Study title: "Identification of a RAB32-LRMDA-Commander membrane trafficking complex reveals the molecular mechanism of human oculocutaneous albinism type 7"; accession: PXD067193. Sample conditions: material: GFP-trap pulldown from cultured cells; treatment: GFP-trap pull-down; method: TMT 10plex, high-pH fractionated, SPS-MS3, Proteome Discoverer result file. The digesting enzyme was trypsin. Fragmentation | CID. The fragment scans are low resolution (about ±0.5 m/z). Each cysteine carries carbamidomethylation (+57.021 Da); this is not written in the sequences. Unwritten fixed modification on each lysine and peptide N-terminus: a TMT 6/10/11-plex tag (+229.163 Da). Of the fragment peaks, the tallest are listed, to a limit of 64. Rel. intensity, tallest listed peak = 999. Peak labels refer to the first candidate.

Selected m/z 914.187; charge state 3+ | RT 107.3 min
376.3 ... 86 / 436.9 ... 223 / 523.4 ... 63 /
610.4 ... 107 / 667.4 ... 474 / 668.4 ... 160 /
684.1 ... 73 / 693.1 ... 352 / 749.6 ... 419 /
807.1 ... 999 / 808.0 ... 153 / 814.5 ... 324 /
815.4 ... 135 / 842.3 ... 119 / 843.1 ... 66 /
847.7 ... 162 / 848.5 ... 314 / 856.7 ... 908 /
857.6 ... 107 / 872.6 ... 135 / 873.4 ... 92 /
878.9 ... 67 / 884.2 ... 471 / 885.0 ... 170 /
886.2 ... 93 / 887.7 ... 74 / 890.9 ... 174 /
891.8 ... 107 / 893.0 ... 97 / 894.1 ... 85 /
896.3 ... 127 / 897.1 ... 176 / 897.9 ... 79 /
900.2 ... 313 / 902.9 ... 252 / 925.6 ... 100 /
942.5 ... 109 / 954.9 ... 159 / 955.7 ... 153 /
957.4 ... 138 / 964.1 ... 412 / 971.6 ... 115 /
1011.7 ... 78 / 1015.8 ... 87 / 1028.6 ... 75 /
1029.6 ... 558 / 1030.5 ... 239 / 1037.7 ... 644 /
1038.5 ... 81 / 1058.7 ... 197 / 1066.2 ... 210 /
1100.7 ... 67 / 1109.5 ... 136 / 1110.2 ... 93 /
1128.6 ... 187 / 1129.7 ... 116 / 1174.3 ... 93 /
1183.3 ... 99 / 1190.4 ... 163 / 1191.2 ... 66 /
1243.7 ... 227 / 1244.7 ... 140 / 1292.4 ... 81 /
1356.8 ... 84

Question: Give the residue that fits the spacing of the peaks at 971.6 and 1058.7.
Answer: Here the gap is 87.1, a match for serine (S) with its residue mass of 87.0.

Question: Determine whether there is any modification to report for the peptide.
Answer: None.

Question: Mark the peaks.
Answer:
y1+	376.3
y2+	523.4
y3+	610.4
y4+	667.4
y5+	814.5
y6+	942.5
y7+	1029.6
y8+	1128.6
y9+	1243.7
y10+	1356.8
y13++	842.3
b4+	872.6
b4++	436.9
b5+	971.6
b6+	1058.7
b9++	693.1
b10++	749.6
b11++	807.1
b12++	856.7
b13++	900.2
b14++	964.1
b15++	1037.7
b16++	1066.2
b17++	1109.5
b18++	1183.3
y6-NH3+	925.6
b9-H2O++	684.1
b12-H2O++	847.7
b15-H2O++	1028.6
b17-H2O++	1100.7
b18-H2O++	1174.3
y4+ isotope	668.4
y5+ isotope	815.4
b4+ isotope	873.4
y7+ isotope	1030.5
y8+ isotope	1129.7
y9+ isotope	1244.7

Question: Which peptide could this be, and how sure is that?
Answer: KLGDVSPTQIDVSQFGSFK
ID confidence: very high
Next best: -

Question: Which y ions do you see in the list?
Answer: y1, y2, y3, y4, y5, y6, y7, y8, y9, y10 and y13.

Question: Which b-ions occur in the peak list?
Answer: b4, b5, b6, b9, b10, b11, b12, b13, b14, b15, b16, b17 and b18.